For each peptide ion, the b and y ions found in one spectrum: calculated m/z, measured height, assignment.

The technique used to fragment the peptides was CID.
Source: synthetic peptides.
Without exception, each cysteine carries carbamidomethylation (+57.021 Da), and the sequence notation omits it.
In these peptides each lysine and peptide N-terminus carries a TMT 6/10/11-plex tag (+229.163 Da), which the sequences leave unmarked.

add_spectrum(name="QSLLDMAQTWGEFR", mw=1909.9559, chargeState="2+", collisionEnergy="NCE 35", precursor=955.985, peakList=[(786.456, 100, "b5"), (1125.515, 91, "y9"), (1553.742, 28, "y13"), (1240.542, 24, "y10"), (1353.626, 21, "y11"), (558.345, 19, "b3"), (671.429, 17, "b4"), (917.496, 15, "b6"), (923.437, 15, "y7"), (358.229, 14, "b1"), (994.474, 14, "y8"), (1116.592, 14, "b8"), (1589.783, 14, "b12"), (445.261, 12, "b2"), (322.187, 11, "y2"), (694.331, 10, "y5"), (795.378, 10, "y6"), (988.534, 10, "b7"), (1217.640, 9, "b9"), (1466.710, 8, "y12"), (1736.852, 8, "b13"), (508.251, 5, "y4"), (677.316, 3, "y11^2+"), (1403.719, 3, "b10"), (1460.740, 3, "b11"), (733.858, 2, "y12^2+"), (777.375, 2, "y13^2+"), (451.230, 1, "y3")])

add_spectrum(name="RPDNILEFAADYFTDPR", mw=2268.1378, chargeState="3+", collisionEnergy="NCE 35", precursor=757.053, peakList=[(999.494, 100, "b15^2+"), (272.172, 17, "y2"), (736.391, 9, "b11^2+"), (643.359, 4, "b9^2+"), (607.840, 2, "b8^2+"), (798.378, 2, "y6"), (817.922, 2, "b12^2+"), (299.679, 1, "b3^2+"), (534.306, 1, "b7^2+"), (598.351, 1, "b3"), (635.315, 1, "y5"), (678.877, 1, "b10^2+"), (722.841, 1, "y12^2+"), (891.457, 1, "b13^2+"), (941.980, 1, "b14^2+"), (984.442, 1, "y8")])

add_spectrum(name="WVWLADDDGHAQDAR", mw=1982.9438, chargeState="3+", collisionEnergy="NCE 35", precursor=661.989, peakList=[(869.905, 100, "b13^2+"), (246.156, 19, "y2"), (712.843, 10, "b10^2+"), (748.362, 9, "b11^2+"), (560.279, 8, "y5"), (701.397, 5, "b3"), (812.391, 5, "b12^2+"), (869.386, 5, "y8"), (515.318, 4, "b2"), (814.481, 4, "b4"), (1000.545, 4, "b6"), (489.242, 3, "y4"), (492.710, 3, "y9^2+"), (905.423, 3, "b14^2+"), (1115.572, 3, "b7"), (1230.599, 3, "b8"), (1287.621, 3, "b9"), (377.683, 2, "y7^2+"), (416.250, 2, "b1"), (435.197, 2, "y8^2+"), (585.742, 2, "y11^2+"), (697.338, 2, "y6"), (754.359, 2, "y7"), (885.518, 2, "b5"), (1099.440, 2, "y10"), (349.172, 1, "y6^2+"), (550.224, 1, "y10^2+"), (984.413, 1, "y9"), (1170.477, 1, "y11")])

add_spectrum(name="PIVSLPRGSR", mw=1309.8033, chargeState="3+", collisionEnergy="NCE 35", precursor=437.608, peakList=[(626.407, 100, "b4"), (568.853, 70, "b9^2+"), (539.375, 50, "b3"), (440.307, 42, "b2"), (319.172, 24, "y3"), (492.801, 24, "y9^2+"), (286.667, 22, "y5^2+"), (496.826, 20, "b7^2+"), (572.326, 20, "y5"), (739.492, 18, "b5"), (175.119, 16, "y1"), (386.725, 14, "y7^2+"), (131.579, 10, "y2^2+"), (343.209, 10, "y6^2+"), (525.337, 10, "b8^2+"), (772.442, 8, "y7"), (871.511, 4, "y8"), (262.151, 2, "y2"), (327.223, 2, "b1"), (685.410, 2, "y6")])